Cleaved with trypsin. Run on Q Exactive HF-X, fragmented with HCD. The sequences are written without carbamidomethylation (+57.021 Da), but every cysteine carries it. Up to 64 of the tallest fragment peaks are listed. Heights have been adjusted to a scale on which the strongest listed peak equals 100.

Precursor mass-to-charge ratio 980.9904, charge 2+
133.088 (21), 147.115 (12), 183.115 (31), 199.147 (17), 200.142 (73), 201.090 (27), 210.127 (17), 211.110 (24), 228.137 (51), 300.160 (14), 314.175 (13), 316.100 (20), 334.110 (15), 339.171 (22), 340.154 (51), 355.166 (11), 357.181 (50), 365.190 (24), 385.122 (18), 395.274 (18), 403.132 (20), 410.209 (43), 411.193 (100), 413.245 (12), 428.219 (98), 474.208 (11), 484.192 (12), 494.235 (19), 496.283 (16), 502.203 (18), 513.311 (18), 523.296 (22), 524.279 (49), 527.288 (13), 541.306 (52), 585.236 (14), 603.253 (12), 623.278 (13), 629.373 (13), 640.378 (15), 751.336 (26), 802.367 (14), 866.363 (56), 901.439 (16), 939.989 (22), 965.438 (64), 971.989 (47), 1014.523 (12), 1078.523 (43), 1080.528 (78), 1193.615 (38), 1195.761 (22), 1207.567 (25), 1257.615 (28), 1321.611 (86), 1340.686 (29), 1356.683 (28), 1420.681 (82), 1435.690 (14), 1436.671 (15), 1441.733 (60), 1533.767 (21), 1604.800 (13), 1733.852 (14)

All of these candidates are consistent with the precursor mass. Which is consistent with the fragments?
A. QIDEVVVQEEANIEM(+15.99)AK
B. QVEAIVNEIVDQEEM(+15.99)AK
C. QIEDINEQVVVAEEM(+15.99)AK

The answer is B. Matched b and y fragment ions: 5 for A, 19 for B and 4 for C.

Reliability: 99%
Interpreted peaks:
147.12	y1
365.19	y3
494.24	y4
623.28	y5
751.34	y6
866.36	y7
965.44	y8
1078.52	y9
1207.57	y10
1321.61	y11
1420.68	y12
1533.77	y13
1604.80	y14
1733.85	y15
228.14	b2
357.18	b3
428.22	b4
541.31	b5
640.38	b6
802.37	y7-CH4SO
901.44	y8-CH4SO
1014.52	y9-CH4SO
1257.62	y11-CH4SO
1356.68	y12-CH4SO
210.13	b2-H2O
211.11	b2-NH3
339.17	b3-H2O
340.15	b3-NH3
410.21	b4-H2O
411.19	b4-NH3
523.30	b5-H2O
524.28	b5-NH3
1193.62	b11-NH3
200.14	a2
513.31	a5
971.99	parent-H2O^2
201.09	int EA
300.16	int VEA
314.18	int EAI
413.25	int VEAI
Looks chimeric with: EGM(+15.99)SVTFITPNEMGYLR (2+), giving b3 334.11, y9 1080.53, y11 1340.69, y12 1441.73